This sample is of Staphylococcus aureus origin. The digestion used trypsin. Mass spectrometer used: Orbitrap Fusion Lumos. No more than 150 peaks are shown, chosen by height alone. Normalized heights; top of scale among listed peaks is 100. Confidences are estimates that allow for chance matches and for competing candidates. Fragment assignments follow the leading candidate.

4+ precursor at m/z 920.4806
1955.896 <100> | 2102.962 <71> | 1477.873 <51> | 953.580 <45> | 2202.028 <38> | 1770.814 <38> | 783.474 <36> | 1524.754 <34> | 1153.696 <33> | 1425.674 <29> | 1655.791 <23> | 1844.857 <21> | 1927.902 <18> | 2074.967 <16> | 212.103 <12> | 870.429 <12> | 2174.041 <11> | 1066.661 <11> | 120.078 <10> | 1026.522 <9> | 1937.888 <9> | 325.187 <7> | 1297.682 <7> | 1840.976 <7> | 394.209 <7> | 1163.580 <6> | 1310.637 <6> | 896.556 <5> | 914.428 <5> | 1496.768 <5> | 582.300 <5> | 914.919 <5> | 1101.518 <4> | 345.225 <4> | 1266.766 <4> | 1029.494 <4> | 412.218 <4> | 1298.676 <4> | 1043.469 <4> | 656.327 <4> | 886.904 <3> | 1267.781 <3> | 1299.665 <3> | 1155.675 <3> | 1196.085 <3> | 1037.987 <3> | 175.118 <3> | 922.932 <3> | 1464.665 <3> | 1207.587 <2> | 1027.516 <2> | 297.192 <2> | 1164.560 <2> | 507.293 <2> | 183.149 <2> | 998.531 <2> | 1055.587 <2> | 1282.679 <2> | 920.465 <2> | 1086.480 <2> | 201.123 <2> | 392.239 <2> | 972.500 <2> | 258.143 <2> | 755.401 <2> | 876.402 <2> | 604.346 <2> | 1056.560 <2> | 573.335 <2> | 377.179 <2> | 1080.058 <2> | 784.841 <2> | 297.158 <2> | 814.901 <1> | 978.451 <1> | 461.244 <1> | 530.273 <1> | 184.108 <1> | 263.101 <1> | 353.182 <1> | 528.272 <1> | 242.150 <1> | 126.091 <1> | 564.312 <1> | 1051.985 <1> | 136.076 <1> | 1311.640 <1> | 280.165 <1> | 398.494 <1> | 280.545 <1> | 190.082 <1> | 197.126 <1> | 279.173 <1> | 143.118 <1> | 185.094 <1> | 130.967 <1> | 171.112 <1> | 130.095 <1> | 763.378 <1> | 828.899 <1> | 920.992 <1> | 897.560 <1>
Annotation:
m/z 175.118: y1 +R
m/z 345.225: y3 +AV
m/z 573.335: y5 +LD
m/z 783.474: y7 +PI
m/z 392.239: y7^2+
m/z 896.556: y8 +L
m/z 953.580: y9 +G
m/z 1066.661: y10 +I
m/z 1153.696: y11 +S
m/z 1266.766: y12 +I
m/z 1477.873: y14 +PN
m/z 528.272: b4
m/z 755.401: b7 +AGV
m/z 870.429: b8 +D
m/z 1026.522: b10 +GV
m/z 1163.580: b11 +H
m/z 582.300: b11^2+
m/z 1310.637: b12 +F
m/z 1425.674: b13 +D
m/z 1524.754: b14 +V
m/z 1655.791: b15 +M
m/z 1770.814: b16 +D
m/z 914.428: b17^2+ +G
m/z 1955.896: b18 +Q
m/z 978.451: b18^2+
m/z 2102.962: b19 +F
m/z 1051.985: b19^2+
m/z 2202.028: b20 +V
m/z 1101.518: b20^2+
m/z 1937.888: b18-H2O
m/z 1043.469: b19-NH3^2+
m/z 998.531: a10
m/z 1927.902: a18
m/z 2074.967: a19
m/z 2174.041: a20
m/z 143.118: internal IG-CO
m/z 171.112: internal IG
m/z 184.108: internal PN-CO
m/z 201.123: internal IS
m/z 212.103: internal PN
m/z 258.143: internal SIG
m/z 263.101: internal FD
m/z 325.187: internal PNI
m/z 412.218: internal PNIS
m/z 120.078: immonium F
m/z 897.560: y8 M+1
m/z 1311.640: b12 M+1
Possible peptides: {"RLEEAGVDGVHFDVMDGQFVPNISIGLPILDAVR": "confident"}
Theoretical neutral mass: 3677.8876 Da
Backbone bonds with an ion: 23 of 33
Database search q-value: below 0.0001
Measured neutral mass: 3677.893 Da
Residues whose order the peaks leave open: R1-E4, A5-V7, G9-V10, P21-N22, P28-I29, L30-D31, A32-V33